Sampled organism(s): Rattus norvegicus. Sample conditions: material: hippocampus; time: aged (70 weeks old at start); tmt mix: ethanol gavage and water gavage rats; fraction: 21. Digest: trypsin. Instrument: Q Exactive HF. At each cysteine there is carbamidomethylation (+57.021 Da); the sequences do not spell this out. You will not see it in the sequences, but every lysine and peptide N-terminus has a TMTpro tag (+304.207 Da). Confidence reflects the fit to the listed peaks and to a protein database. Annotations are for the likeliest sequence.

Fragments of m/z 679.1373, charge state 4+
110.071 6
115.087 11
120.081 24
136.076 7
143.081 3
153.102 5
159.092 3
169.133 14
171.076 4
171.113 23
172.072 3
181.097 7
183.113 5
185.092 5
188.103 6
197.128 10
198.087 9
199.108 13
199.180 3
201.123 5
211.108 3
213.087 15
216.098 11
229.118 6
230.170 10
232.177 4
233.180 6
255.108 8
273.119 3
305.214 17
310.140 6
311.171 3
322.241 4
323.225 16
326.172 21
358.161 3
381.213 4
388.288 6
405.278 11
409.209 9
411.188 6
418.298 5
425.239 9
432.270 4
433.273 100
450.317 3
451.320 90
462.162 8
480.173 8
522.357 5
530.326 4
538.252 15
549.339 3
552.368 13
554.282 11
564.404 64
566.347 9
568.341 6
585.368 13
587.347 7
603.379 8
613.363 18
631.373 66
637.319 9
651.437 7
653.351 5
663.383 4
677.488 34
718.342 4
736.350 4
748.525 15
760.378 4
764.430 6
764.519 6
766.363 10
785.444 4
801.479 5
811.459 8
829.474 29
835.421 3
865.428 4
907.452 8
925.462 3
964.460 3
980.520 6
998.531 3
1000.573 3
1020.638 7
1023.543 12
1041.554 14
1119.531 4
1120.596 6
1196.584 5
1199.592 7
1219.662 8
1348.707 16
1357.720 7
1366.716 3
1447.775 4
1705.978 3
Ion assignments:
169.133 → internal-PV-CO
171.113 → internal-PT-CO
172.072 → internal-GN
181.097 → internal-PT-H2O
185.092 → internal-PD-CO
188.103 → internal-NT-CO
197.128 → internal-PV
198.087 → internal-NT-H2O
199.108 → internal-PT
201.123 → internal-VE-CO
211.108 → internal-VE-H2O
213.087 → internal-PD
216.098 → internal-NT
229.118 → internal-VE
255.108 → internal-GNT-H2O
273.119 → internal-GNT
305.214 → whole tag
310.140 → internal-PDP
326.172 → internal-PVE
358.161 → internal-EVE
405.278 → a1
409.209 → internal-PDPV
411.188 → internal-PTPD
425.239 → internal-PVEV
433.273 → b1
451.320 → y1
530.326 → b2
538.252 → internal-PDPVE
554.282 → internal-PVEVE
564.404 → y2
603.379 → a3
613.363 → b3-H2O
631.373 → b3
637.319 → internal-PDPVEV
653.351 → internal-PVEVEV
677.488 → y3
748.525 → y4
801.479 → a5
811.459 → b5-H2O
829.474 → b5
1020.638 → y7
1023.543 → b7-H2O
1041.554 → b7
1120.596 → b8-H2O
1219.662 → b9-H2O
1348.707 → b10-H2O
1366.716 → b10
1447.775 → b11-H2O
Candidate sequences:
* QPTPTPDPVEVEVGNTALLK (99%)
Modified residues: only the fixed ones | Theoretical neutral mass: 2712.5195 Da | Precursor mass error: +0.2 ppm | Matched intensity: 71% | Cleavages seen: 11 of 19 | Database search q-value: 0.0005 | Observed mass: 2712.520 Da | Residues the ladder does not order: P4-T5, P6-D7, P8-E10, V11-V13, G14-T16